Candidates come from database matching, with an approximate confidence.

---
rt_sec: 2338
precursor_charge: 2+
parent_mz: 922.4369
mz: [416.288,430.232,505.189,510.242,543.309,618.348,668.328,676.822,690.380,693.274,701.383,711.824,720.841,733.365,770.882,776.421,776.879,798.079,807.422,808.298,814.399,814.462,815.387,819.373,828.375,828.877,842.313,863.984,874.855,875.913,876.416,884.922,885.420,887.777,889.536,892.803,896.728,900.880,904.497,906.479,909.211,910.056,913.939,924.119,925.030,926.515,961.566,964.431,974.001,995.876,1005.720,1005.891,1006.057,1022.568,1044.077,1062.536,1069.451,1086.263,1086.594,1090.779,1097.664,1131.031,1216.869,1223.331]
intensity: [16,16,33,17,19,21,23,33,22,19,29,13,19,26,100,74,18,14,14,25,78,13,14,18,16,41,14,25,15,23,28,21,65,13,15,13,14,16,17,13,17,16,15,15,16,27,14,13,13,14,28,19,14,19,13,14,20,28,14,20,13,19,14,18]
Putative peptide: SESPYEDFLSADSKVLG
Estimated confidence: 99%
Monoisotopic mass: 1842.8523 Da
Share of listed intensity explained: 32%
Backbone bonds with an ion: 9 of 16
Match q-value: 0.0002
From protein: Microtubule-associated protein 1B (Map1b, P14873)
Residues: 1401-1417
Precursor neutral mass: 1842.859 Da
Stretches of unproven order: S1-E2, P4-E6, F8-L9, S10-A11, D12-S13, K14-V15
Fragment annotation: 770.882 (y14^2) | 814.399 (y15^2) | 776.421 (y8) | 876.416 (b16-17^2) | 808.298 (b7) | 875.913 (b16-18^2) | 884.922 (b16^2) | 618.348 (y6) | 693.274 (b6) | 819.373 (b15-18^2) | 430.232 (internal DSKV) | 828.375 (b15^2) | 416.288 (y4)

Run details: Species sampled: Mus musculus. The sample: material: cerebellum; extract: endogenous peptide extract. Undigested sample; no protease applied. Data were collected on timsTOF HT.